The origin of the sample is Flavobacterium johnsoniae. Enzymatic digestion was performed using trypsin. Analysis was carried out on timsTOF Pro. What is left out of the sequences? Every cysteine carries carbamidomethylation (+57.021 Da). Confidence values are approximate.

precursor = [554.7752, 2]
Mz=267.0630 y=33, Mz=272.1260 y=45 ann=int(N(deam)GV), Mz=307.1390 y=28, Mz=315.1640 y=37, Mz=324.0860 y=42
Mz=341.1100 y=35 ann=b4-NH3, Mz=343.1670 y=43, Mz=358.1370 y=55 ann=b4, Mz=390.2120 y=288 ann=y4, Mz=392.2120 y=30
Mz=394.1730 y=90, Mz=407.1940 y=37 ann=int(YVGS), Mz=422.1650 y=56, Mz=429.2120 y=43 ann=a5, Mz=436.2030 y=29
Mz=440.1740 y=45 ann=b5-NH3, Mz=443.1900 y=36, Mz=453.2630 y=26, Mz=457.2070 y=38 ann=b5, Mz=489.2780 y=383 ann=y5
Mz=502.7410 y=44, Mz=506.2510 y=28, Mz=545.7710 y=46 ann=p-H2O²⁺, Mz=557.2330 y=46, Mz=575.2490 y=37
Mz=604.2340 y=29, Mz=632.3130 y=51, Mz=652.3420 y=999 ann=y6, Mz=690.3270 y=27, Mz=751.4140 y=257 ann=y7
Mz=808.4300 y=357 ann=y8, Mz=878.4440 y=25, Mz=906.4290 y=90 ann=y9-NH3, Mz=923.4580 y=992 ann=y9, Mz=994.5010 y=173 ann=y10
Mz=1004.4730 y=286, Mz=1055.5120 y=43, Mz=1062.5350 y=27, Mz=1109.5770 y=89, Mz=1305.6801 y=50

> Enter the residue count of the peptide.
Its length is 11 residues.

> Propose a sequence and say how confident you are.
* NAN(deam)GVYVGSAR (99%)

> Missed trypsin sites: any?
It has none.

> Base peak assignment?
The annotation at m/z 652.3420 is y6, which stands for the last 6 residues (YVGSAR), charge 1+.

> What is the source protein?
TonB-dependent receptor (BKM63_12400, A0A1J7BRK4), residues 94 to 104; it is shared, with other genes numbering 1.